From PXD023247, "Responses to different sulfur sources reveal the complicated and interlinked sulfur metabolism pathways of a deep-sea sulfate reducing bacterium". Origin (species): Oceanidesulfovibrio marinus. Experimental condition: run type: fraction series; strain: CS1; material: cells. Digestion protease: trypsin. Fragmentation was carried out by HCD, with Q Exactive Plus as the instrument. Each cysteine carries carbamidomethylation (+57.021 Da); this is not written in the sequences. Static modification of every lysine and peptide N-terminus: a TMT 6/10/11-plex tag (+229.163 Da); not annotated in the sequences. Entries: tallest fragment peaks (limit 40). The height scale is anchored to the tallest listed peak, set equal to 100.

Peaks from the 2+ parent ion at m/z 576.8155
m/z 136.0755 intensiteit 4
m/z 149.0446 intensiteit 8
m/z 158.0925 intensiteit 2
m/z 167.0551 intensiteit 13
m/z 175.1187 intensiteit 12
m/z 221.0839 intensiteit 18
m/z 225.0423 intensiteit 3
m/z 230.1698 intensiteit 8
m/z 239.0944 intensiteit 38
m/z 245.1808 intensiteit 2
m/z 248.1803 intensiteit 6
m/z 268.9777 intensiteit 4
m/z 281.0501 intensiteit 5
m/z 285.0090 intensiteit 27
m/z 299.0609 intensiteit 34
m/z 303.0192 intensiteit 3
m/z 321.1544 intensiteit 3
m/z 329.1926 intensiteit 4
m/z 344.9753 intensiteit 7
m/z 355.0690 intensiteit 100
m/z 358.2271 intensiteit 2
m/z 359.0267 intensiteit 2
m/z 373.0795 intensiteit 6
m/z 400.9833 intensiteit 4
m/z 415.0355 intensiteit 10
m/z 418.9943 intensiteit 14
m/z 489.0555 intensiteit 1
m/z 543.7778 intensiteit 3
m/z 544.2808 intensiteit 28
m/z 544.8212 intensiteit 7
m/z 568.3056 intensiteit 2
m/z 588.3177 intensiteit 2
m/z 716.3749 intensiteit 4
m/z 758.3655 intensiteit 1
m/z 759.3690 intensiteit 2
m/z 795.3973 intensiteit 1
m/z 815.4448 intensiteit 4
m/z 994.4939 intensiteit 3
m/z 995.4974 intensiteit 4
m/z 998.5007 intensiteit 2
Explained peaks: immonium Y 136.0755, y1-NH3 158.0925, y1 175.1187, intact tag 230.1698, y2-NH3 321.1544, b1 358.2271, b3 588.3177, b4 716.3749, y6 795.3973, b5 815.4448
Match: QTEQVYR 90%
Theoretical neutral mass: 1151.6138 Da | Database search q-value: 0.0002 | Protein match: Glycosyltransferase family 4 protein (E8L03_20225, A0ABX6NLK0) | Protein's organism: Oceanidesulfovibrio marinus | Precursor neutral mass: 1151.616 Da